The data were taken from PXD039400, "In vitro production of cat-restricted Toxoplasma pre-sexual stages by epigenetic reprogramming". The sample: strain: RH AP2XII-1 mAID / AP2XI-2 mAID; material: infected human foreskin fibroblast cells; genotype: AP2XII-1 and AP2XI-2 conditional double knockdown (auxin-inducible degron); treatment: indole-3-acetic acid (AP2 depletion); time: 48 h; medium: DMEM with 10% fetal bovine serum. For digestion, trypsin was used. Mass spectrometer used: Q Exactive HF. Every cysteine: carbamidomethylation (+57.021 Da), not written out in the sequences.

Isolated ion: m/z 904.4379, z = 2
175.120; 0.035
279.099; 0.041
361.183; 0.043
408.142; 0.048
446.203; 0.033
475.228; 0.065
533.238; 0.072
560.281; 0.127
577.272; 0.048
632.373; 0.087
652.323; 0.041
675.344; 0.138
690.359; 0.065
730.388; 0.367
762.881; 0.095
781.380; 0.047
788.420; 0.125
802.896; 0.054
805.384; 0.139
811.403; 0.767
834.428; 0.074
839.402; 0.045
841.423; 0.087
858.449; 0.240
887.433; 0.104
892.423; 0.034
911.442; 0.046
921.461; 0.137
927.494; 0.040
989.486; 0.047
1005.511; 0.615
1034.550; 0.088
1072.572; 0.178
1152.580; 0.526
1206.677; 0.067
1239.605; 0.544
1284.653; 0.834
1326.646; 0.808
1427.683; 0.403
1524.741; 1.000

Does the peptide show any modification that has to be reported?
Modifications to report: none.

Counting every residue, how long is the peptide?
17 amino acid residues.

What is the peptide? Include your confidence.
{"EGPPTSSFFQGLAQGER": 0.99}

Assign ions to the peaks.
175.120 y1; 361.183 y3; 560.281 y5; 730.388 y7; 762.881 y14++; 802.896 y15-NH3++; 811.403 y15++; 841.423 y8-NH3; 858.449 y8; 1005.511 y9; 1152.580 y10; 1239.605 y11; 1326.646 y12; 1427.683 y13; 1524.741 y14

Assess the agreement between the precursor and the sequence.
The m/z calculates to 904.4341, so the error is +4.2 ppm.

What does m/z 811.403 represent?
Peak m/z 811.403 -> y15++: the last 15 residues (PPTSSFFQGLAQGER), charge 2+.

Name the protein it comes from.
Sec16 Sec23-binding domain protein (BN1205_013130, B6KQW9, Toxoplasma gondii), residues 1717 to 1733.

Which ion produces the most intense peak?
m/z: 1524.741 | Ion: y14 | Description: the last 14 residues (PTSSFFQGLAQGER), charge 1+